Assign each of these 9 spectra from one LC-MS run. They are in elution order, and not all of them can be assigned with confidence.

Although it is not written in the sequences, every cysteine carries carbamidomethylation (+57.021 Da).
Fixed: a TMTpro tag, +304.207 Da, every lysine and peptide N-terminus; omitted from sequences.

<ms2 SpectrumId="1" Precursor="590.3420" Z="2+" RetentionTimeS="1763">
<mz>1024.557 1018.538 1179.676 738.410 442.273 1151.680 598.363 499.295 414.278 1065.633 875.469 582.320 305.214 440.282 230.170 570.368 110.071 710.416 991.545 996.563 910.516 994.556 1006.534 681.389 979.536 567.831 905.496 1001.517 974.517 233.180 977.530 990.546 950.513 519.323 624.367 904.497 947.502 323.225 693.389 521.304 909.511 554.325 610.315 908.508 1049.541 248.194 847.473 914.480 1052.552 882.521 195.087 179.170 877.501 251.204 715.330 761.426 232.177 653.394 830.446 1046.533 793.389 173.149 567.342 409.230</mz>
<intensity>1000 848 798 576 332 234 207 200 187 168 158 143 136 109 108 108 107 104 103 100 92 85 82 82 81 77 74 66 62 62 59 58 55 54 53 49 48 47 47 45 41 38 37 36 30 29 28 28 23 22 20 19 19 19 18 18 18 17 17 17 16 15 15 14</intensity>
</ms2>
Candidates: no peptide assigned
Neutral mass: 1178.669 Da

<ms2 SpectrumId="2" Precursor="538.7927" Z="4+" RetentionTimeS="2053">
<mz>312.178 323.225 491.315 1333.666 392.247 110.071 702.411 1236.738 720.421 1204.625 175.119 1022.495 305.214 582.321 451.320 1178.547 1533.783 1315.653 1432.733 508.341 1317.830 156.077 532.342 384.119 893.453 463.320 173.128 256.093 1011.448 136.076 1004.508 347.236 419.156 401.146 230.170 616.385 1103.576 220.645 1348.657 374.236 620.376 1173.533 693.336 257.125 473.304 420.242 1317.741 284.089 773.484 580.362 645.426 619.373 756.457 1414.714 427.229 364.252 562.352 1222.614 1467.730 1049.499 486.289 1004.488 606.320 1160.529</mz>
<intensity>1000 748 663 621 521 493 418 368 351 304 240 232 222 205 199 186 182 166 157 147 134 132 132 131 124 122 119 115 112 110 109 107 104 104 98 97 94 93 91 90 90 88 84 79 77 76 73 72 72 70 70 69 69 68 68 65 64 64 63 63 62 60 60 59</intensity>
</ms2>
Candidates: not identified
Neutral mass: 2151.142 Da

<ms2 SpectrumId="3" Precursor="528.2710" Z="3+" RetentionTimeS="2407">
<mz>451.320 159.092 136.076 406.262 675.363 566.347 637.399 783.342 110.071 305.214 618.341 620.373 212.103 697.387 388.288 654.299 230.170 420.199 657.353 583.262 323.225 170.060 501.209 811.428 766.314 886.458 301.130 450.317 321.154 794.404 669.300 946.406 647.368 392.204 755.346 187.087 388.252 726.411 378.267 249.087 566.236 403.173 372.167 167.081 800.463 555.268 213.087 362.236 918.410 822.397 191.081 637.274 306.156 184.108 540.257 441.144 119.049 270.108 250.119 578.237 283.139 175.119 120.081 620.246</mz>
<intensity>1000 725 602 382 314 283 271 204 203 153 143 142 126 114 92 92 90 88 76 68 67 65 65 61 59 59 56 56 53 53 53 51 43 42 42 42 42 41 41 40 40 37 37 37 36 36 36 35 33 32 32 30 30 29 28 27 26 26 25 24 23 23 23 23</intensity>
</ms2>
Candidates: no reliable match
Neutral mass: 1581.791 Da

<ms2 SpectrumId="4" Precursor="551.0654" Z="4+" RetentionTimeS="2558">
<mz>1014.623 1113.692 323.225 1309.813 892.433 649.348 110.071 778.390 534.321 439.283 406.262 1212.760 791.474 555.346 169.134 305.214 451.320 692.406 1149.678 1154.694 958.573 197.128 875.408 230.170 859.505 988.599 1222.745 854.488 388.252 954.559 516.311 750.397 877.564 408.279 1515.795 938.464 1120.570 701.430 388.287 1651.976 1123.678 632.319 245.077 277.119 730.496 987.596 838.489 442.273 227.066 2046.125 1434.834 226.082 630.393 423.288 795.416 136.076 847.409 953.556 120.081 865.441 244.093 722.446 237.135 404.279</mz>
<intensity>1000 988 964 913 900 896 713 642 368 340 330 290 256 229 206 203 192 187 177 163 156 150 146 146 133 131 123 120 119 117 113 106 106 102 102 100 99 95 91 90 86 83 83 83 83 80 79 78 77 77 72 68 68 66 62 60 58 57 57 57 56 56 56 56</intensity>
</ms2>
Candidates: not identified
Neutral mass: 2200.232 Da

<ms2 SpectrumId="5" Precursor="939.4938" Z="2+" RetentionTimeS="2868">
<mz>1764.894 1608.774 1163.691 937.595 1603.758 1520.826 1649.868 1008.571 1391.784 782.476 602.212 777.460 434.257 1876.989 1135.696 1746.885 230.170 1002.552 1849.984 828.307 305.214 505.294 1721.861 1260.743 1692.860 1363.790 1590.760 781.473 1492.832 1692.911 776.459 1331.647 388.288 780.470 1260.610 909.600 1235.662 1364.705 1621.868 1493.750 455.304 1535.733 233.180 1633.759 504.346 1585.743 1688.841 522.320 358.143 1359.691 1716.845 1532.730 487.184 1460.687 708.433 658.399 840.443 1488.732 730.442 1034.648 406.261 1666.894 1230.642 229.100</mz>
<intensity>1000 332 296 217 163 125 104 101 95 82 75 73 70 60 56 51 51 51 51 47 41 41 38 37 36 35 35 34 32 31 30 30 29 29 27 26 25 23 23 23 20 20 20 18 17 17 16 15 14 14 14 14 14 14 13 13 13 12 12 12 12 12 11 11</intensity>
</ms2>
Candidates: no peptide assigned
Neutral mass: 1876.973 Da

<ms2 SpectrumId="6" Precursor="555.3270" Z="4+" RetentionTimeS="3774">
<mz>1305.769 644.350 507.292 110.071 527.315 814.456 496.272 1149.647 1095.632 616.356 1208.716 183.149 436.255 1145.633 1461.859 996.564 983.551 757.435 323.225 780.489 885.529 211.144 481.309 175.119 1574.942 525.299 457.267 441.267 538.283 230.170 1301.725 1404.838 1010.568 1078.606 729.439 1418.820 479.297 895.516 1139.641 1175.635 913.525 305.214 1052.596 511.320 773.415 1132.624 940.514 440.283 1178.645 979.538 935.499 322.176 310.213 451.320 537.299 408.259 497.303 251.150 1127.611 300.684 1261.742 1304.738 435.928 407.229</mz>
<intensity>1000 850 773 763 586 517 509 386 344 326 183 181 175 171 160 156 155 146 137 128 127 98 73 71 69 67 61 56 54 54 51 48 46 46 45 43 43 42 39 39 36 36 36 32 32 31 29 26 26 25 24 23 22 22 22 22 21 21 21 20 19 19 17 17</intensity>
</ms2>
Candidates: none found
Neutral mass: 2217.279 Da

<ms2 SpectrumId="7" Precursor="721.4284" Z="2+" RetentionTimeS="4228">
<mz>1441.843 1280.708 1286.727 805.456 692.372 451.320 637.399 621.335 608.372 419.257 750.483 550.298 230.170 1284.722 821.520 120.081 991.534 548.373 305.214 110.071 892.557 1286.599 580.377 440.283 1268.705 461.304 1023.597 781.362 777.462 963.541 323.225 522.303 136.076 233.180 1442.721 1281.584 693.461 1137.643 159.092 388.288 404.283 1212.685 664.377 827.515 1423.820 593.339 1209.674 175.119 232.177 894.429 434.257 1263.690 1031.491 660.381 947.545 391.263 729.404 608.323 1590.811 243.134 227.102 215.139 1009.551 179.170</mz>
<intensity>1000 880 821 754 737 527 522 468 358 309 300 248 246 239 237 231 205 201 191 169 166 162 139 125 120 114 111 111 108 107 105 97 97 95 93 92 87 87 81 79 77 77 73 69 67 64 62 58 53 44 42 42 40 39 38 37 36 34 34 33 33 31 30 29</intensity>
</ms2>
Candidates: no reliable match
Neutral mass: 1440.842 Da

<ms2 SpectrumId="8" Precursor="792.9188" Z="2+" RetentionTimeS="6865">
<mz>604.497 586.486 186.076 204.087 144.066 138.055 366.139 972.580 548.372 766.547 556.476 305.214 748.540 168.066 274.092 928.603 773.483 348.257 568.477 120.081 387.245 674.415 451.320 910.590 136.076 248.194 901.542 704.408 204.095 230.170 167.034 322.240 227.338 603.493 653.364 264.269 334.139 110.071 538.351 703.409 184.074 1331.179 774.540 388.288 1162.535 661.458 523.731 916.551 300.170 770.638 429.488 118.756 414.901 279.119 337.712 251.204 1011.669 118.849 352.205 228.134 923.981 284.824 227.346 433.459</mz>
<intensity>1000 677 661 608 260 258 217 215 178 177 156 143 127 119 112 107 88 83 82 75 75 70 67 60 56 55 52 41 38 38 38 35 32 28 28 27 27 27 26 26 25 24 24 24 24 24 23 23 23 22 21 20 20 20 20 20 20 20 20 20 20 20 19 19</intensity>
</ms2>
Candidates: no reliable match
Neutral mass: 1583.823 Da

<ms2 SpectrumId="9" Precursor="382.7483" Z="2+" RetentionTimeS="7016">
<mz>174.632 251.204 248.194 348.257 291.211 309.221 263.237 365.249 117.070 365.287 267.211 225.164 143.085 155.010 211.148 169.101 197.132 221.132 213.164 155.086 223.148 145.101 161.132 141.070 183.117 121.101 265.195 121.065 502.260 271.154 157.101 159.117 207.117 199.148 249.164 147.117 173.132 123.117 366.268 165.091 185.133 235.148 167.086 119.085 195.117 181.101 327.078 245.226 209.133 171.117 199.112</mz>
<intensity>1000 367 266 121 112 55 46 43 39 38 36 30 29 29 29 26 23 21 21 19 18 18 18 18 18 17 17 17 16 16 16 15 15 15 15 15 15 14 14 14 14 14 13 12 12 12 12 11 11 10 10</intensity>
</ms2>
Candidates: none found
Neutral mass: 763.482 Da

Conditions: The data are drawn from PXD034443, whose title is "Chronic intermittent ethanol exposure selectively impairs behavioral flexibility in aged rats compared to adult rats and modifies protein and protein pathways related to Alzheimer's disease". The sample was sourced from Rattus norvegicus. Conditions of this sample: material: hippocampus; time: young adult (8 weeks old at start); tmt mix: ethanol gavage and water gavage rats; fraction: 20. The protein sample was treated with trypsin for digestion. The mass spectrometer was Q Exactive HF.